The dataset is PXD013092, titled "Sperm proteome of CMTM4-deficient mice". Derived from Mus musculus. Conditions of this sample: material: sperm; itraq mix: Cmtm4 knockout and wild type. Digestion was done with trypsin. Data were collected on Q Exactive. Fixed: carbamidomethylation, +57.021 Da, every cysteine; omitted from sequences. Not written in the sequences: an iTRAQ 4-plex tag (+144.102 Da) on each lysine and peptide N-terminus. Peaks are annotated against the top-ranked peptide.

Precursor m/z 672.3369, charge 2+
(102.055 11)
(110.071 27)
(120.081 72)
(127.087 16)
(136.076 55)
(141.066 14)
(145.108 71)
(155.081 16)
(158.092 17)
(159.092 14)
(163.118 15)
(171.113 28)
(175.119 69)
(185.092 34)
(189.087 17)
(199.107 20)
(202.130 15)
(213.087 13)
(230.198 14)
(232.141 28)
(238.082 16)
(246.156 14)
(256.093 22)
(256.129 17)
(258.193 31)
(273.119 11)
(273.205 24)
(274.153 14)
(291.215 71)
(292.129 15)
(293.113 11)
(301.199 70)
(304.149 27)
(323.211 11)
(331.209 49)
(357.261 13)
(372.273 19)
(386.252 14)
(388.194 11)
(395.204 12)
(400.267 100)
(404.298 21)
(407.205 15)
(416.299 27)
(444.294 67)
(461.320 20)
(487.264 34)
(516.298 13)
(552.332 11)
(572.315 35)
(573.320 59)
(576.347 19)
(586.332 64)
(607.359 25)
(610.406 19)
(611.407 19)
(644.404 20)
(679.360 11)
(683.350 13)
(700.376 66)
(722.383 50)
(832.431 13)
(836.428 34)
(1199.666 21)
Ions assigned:
| m/z | ion |
|---|---|
| 120.081 | immonium F |
| 136.076 | immonium Y |
| 145.108 | tag ion |
| 189.087 | y2-H2O+ |
| 232.141 | b1+ |
| 256.129 | internal GPT |
| 304.149 | y3+ |
| 331.209 | b2+ |
| 416.299 | a3+ |
| 444.294 | b3+ |
| 607.359 | b4+ |
| 722.383 | b5+ |
| 836.428 | b6+ |
First choice: SVLYDNFGPTS (90%)
Formula: C58[13C]3H90N13[15N]O20; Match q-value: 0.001; Protein's organism: Mus musculus; Observed mass: 1342.659 Da